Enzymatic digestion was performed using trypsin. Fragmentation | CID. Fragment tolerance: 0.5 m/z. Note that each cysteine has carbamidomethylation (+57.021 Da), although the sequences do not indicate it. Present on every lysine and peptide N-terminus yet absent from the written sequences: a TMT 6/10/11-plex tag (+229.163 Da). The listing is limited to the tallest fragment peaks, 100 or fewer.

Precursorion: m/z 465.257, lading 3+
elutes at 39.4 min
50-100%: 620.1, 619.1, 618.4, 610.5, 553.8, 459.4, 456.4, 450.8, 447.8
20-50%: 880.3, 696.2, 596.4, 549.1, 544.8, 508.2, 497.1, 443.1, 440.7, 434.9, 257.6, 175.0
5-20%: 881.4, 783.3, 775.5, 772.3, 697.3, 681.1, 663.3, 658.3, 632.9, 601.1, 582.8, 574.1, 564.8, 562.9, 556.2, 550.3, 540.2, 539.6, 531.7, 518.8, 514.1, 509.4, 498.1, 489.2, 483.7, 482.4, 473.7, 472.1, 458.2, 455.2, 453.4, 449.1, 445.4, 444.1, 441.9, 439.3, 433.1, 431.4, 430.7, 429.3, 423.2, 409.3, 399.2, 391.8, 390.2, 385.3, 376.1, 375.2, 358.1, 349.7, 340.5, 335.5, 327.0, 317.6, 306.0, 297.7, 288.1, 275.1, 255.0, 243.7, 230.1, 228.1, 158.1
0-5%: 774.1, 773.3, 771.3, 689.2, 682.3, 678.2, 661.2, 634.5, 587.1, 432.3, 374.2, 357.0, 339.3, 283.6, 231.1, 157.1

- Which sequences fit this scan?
  QRPSFTCLR
How sure: 0.99
Close rivals: nothing close

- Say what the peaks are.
  175.0	y1
257.6	b2(2+)
275.1	y4(2+)
288.1	y2
349.7	b4(2+)
358.1	b1
423.2	b5(2+)
440.7	y7(2+)
459.4	precursor-H2O(3+)
473.7	b6(2+)
518.8	y8(2+)
544.8	b7-H2O(2+)
549.1	y4
550.3	y4 iso1
553.8	b7(2+)
610.5	b8(2+)
696.2	y5
697.3	y5 iso1
783.3	y6
880.3	y7
881.4	y7 iso1

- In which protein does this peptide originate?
  Tyrosine-protein kinase receptor TYRO3 (TYRO3, Q06418, Homo sapiens), residues 775 to 783 (shared; other genes: 1).

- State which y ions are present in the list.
  y1, y2, y4, y5, y6, y7 and y8.

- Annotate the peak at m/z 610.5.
  Identity of m/z 610.5: b8(2+) - the first 8 residues (QRPSFTCL), charge 2+.

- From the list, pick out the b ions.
  b1, b2, b4, b5, b6, b7 and b8.